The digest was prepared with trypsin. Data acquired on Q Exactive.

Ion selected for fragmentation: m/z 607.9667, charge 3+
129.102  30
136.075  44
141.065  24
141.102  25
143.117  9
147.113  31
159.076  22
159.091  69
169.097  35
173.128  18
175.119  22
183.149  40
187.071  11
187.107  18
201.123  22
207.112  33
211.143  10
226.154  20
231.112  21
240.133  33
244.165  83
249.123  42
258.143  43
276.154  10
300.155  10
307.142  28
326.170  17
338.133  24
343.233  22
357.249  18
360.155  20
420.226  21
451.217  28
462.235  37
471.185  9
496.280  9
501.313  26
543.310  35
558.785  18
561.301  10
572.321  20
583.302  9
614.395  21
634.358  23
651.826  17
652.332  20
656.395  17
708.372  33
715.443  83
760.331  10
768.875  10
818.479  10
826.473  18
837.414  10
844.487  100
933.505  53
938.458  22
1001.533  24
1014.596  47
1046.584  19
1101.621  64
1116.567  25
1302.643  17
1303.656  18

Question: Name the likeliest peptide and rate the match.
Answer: ADVSFWDC(+57.02)K(+57.02)LGELPK - fairly high

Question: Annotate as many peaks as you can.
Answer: 129.10 y1-18; 147.11 y1; 159.08 a2; 159.09 W immonium; 187.07 b2; 226.15 y2-18; 244.17 y2; 258.14 a3; 300.16 int(LGE); 357.25 y3; 543.31 y5; 558.79 y9^2+; 651.83 y10^2+; 652.33 y10^2+ iso1; 656.40 y6; 768.88 y12^2+; 1001.53 y8; 1116.57 y9; 1302.64 y10; 1303.66 y10 iso1

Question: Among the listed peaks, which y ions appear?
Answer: y1, y2, y3, y5, y6, y8, y9, y10 and y12.

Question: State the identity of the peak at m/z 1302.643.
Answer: At m/z 1302.643 the ion is y10, which denotes the last 10 residues (WDCKLGELPK), charge 1+.